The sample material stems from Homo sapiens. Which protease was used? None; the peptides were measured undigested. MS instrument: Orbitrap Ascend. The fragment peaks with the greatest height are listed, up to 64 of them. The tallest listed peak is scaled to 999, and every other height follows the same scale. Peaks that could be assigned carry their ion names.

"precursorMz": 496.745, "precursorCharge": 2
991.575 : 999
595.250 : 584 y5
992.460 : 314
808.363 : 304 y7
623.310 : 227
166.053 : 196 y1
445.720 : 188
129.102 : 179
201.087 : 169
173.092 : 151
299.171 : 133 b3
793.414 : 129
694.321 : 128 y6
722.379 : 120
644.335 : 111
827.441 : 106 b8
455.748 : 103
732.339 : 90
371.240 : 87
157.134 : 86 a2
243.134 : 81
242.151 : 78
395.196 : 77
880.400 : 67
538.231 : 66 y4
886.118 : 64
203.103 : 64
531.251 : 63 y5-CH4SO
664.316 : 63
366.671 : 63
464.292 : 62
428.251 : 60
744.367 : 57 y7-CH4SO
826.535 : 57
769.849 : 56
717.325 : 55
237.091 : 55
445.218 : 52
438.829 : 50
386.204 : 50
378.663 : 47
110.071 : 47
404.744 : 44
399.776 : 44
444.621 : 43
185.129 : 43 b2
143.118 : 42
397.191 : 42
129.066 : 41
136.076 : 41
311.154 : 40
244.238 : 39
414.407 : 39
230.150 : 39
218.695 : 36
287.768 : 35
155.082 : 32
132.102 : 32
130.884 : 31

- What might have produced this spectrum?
  #1 IANVGSREM[Oxidation] | 99%

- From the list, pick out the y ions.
  y1, y4, y5, y6 and y7.

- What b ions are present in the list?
  b2, b3 and b8.